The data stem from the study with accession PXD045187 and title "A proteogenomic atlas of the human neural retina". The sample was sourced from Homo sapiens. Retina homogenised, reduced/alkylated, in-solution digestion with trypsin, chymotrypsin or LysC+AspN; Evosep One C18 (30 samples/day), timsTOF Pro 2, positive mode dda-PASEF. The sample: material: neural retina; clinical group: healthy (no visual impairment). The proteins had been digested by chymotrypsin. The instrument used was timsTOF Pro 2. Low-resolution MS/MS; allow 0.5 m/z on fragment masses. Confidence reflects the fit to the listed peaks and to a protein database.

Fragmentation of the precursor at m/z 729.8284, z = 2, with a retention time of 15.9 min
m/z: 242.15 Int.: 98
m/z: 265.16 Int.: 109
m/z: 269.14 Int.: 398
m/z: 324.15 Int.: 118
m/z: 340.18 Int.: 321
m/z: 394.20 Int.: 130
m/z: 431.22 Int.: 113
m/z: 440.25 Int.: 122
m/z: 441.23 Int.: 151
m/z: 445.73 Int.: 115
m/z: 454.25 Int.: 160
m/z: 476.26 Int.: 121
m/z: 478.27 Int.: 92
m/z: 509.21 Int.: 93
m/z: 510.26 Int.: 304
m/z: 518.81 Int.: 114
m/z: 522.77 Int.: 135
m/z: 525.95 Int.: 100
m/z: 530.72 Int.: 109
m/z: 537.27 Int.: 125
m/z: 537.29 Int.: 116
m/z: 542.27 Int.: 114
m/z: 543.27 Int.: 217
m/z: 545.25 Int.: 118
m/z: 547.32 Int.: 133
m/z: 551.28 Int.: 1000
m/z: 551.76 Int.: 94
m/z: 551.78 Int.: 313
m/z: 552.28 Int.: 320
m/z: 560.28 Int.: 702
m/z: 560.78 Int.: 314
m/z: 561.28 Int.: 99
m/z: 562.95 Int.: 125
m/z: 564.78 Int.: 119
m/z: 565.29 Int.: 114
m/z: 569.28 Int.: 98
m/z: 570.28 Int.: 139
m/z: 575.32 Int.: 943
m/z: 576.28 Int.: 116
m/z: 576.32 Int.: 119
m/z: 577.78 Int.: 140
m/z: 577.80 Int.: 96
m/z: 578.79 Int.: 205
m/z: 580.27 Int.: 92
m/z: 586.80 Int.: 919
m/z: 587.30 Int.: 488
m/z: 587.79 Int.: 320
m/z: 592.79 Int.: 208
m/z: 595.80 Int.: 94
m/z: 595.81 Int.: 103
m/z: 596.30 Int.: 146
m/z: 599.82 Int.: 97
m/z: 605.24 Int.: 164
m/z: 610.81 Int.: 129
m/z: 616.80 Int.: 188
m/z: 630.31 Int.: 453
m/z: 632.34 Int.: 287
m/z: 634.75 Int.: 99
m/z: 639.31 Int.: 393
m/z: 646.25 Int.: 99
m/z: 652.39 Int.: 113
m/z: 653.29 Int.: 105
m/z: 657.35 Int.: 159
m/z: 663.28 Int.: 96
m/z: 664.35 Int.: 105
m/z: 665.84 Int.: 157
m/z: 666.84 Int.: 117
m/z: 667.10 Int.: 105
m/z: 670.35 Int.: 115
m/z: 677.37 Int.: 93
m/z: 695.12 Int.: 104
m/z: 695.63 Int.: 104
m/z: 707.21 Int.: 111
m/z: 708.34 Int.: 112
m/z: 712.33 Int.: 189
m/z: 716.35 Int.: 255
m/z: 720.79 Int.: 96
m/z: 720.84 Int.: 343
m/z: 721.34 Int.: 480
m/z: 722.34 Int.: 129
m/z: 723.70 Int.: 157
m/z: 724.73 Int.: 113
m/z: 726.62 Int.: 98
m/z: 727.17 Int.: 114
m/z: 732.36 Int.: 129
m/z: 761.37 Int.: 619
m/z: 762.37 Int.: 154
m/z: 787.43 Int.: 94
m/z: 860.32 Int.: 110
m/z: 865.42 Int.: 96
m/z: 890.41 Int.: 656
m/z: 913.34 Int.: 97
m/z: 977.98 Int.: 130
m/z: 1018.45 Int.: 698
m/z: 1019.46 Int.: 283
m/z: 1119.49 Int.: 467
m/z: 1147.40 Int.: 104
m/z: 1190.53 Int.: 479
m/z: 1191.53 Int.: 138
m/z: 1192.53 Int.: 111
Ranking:
1. RSMTVGEEQTASY (99%)
Formula: C59H95N17O24S
Calculated mass: 1457.6457 Da
Precursor error: -2.3 ppm
Matched intensity: 36%
Cleavages seen: 9 of 12
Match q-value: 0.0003
Protein: Isoform 3 of Microtubule-associated protein 4 (MAP4, P27816-3)
Residues: 355-367
Organism: Homo sapiens
Specificity: one end was not made by the enzyme
Residues the ladder does not order: R1-T4
Labelled peaks: 269.14 (y(2)), 340.18 (y(3)), 441.23 (y(4)), 476.26 (b(4)), 547.32 (a(5)), 560.28 (b(10)²⁺), 569.28 (y(5)), 575.32 (b(5)), 576.28 (b(5) 13C), 632.34 (b(6)), 639.31 (b(12)²⁺), 720.84 (precursor-H2O²⁺), 761.37 (b(7)), 762.37 (b(7) 13C), 890.41 (b(8)), 1018.45 (b(9)), 1019.46 (b(9) 13C), 1119.49 (b(10)), 1190.53 (b(11)), 1191.53 (b(11) 13C)